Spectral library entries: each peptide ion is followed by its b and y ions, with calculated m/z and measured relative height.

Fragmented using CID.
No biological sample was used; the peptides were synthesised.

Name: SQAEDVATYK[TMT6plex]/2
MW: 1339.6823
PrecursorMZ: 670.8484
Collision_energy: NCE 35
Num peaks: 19
216.098 5 b2
287.135 6 b3
376.276 76 y1
416.178 6 b4
527.785 3 y7^2
531.205 15 b5
539.339 70 y2
563.303 11 y8^2
627.332 8 y9^2
630.273 59 b6
640.387 75 y3
701.310 31 b7
711.424 100 y4
802.358 29 b8
810.492 14 y5
925.519 16 y6
965.421 30 b9
1054.562 7 y7
1125.599 15 y8

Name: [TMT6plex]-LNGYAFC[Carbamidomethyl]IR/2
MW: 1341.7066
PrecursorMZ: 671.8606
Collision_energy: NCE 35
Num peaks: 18
288.203 11 y2
343.254 37 b1
415.205 2 y6^2
443.716 2 y7^2
448.234 19 y3
457.297 29 b2
500.737 4 y8^2
514.319 23 b3
595.302 30 y4
666.339 9 y5
677.382 35 b4
748.419 91 b5
829.403 19 y6
886.424 45 y7
895.488 63 b6
1000.467 100 y8
1055.518 54 b7
1168.602 30 b8

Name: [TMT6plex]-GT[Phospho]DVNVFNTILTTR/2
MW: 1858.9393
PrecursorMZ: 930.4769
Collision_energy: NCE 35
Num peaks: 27
276.167 1 y2
287.192 1 b1
377.214 11 y3
468.206 15 b2
490.298 16 y4
583.233 56 b3
589.830 7 y10^2
603.382 8 y5
639.364 4 y11^2
682.301 23 b4
696.878 1 y12^2
704.430 12 y6
787.385 11 y13^2
796.344 23 b5
818.473 27 y7
895.412 22 b6
965.541 38 y8
1042.481 18 b7
1064.610 25 y9
1156.524 10 b8
1178.653 49 y10
1257.571 5 b9
1277.721 99 y11
1370.656 3 b10
1392.748 100 y12
1483.740 11 b11
1685.835 4 b13